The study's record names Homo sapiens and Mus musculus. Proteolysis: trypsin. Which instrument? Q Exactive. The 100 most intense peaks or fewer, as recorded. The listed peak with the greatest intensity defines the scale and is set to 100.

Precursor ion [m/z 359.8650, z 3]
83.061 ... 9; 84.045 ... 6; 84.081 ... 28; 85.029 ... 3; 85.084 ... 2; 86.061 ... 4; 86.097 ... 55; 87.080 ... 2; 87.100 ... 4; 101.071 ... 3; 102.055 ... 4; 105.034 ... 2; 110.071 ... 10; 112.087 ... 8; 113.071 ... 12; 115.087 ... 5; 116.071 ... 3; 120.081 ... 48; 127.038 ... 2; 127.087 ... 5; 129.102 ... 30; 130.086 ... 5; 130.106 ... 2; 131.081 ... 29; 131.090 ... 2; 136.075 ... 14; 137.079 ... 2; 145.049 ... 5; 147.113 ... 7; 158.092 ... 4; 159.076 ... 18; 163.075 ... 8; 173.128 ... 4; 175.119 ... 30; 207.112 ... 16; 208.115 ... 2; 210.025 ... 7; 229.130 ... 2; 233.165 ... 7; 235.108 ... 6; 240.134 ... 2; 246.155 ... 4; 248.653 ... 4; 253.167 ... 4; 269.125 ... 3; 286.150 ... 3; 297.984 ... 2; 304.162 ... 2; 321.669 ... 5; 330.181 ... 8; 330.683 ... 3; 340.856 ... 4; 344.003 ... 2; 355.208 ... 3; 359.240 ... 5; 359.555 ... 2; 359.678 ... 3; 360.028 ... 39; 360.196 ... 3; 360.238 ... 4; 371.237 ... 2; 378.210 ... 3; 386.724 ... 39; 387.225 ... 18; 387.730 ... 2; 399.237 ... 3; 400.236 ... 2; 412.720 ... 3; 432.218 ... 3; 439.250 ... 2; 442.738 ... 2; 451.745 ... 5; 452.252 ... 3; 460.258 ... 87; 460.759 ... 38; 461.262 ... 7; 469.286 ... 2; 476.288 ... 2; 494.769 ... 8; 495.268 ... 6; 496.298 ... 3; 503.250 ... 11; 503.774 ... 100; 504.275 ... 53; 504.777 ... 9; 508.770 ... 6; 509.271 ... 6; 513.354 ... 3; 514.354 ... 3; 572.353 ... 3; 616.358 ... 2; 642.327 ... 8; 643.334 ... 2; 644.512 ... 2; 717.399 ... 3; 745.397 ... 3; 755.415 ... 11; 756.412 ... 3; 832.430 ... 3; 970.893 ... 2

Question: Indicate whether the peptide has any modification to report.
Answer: No, nothing to report.

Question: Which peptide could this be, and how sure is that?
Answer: ASFLRAQER - almost certain

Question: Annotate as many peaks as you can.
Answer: 175.119 (y1), 304.162 (y2), 432.218 (y3), 503.250 (y4), 330.181 (y5(2+)), 386.724 (y6(2+)), 460.258 (y7(2+)), 503.774 (y8(2+)), 159.076 (b2), 158.092 (y1-NH3), 286.150 (y2-H2O), 642.327 (y5-NH3), 321.669 (y5-NH3(2+)), 755.415 (y6-NH3), 378.210 (y6-NH3(2+)), 451.745 (y7-NH3(2+)), 494.769 (y8-H2O(2+)), 131.081 (a2), 207.112 (internal SF-CO), 235.108 (internal SF), 469.286 (internal LRAQ), 84.045 (immonium E-H2O), 86.097 (immonium L/I), 101.071 (immonium Q), 102.055 (immonium E), 112.087 (immonium R-NH3), 120.081 (immonium F), 87.100 (immonium L/I iso1), 208.115 (internal SF-CO iso1), 330.683 (y5(2+) iso1), 387.225 (y6(2+) iso1), 387.730 (y6(2+) iso2), 460.759 (y7(2+) iso1), 461.262 (y7(2+) iso2), 495.268 (y8-H2O(2+) iso1), 504.275 (y8(2+) iso1), 504.777 (y8(2+) iso2), 643.334 (y5-NH3 iso1), 756.412 (y6-NH3 iso1)